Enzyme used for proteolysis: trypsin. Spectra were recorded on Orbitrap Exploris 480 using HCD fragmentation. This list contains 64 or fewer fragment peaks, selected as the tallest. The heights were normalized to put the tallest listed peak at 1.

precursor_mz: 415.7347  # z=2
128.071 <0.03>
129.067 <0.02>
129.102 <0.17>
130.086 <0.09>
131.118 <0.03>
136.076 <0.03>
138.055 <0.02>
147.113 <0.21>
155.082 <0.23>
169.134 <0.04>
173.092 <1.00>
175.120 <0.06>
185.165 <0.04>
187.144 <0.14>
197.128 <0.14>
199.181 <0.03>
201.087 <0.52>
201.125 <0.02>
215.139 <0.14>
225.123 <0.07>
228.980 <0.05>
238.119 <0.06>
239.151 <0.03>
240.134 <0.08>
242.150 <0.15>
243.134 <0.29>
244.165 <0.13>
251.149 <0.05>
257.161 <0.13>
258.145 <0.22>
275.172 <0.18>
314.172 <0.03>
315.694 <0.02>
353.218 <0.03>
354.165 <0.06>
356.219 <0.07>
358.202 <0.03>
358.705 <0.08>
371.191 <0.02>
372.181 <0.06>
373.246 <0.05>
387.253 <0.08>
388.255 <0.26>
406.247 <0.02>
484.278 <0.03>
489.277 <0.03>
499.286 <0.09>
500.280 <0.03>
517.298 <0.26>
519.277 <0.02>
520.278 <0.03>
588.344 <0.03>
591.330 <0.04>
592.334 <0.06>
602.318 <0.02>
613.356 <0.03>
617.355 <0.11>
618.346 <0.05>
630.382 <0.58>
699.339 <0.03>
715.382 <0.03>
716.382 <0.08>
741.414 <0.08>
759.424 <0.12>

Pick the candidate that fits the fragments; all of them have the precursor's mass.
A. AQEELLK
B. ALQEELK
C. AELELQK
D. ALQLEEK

Candidate C, AELELQK. b and y ions matched: 2 for A, 2 for B, 9 for C and 2 for D.

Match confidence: firm
Explained peaks:
129.102	y1-H2O
130.086	y1-NH3
147.113	y1
173.092	a2
201.087	b2
215.139	int. EL-CO
225.123	int. EL-H2O
242.150	int. LQ
243.134	int. EL
257.161	y2-H2O
258.145	y2-NH3
275.172	y2
314.172	b3
315.694	y5 2+
356.219	int. LEL
371.191	int. ELQ
388.255	y3
484.278	int. LELQ
499.286	y4-H2O
517.298	y4
613.356	y5-NH3
630.382	y5
741.414	y6-H2O
759.424	y6